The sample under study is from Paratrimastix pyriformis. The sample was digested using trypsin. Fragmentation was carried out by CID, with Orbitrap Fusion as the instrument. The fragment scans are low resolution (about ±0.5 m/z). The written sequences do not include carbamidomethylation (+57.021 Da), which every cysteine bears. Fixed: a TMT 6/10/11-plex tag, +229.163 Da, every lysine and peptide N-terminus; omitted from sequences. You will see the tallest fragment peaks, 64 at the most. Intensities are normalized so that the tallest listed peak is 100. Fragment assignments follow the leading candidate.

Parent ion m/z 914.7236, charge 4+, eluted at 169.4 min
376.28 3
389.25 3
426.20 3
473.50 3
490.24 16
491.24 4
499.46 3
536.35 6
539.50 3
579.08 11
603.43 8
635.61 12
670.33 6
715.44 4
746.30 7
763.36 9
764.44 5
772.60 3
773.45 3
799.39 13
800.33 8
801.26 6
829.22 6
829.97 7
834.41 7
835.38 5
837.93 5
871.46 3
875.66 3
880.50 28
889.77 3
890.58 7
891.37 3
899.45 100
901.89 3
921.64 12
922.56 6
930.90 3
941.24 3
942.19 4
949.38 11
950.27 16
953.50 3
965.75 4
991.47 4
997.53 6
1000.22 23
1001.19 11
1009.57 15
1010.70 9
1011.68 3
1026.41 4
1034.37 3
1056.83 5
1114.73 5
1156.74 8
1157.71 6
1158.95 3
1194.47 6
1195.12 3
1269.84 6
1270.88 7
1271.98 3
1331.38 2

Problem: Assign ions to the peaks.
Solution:
* 376.28 = y(1) +K
* 490.24 = y(2) +N
* 603.43 = y(3) +L
* 763.36 = y(4) +C
* 834.41 = y(5) +A
* 997.53 = y(6) +Y
* 949.38 = y(15)++
* 1000.22 = y(16)++ +T
* 426.20 = b(2) +PV
* 670.33 = b(4) +LM
* 799.39 = b(5) +E
* 1009.57 = b(7) +PI
* 1156.74 = b(8) +F
* 579.08 = b(8)++
* 635.61 = b(9)++ +L
* 746.30 = y(4)-NH3
* 921.64 = b(14)-H2O++
* 491.24 = y(2) iso1
* 764.44 = y(4) iso1
* 800.33 = b(5) iso1
* 835.38 = y(5) iso1
* 1010.70 = b(7) iso1
* 1157.71 = b(8) iso1

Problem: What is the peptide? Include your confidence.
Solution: PVLMEPIFLCDITTPQEAM[+15.9949]GGIYACLNK
Confidence in the match: high

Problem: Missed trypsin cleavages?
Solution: No missed sites.

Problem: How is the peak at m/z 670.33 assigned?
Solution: m/z 670.33 is b(4): the first 4 residues (PVLM), charge 1+.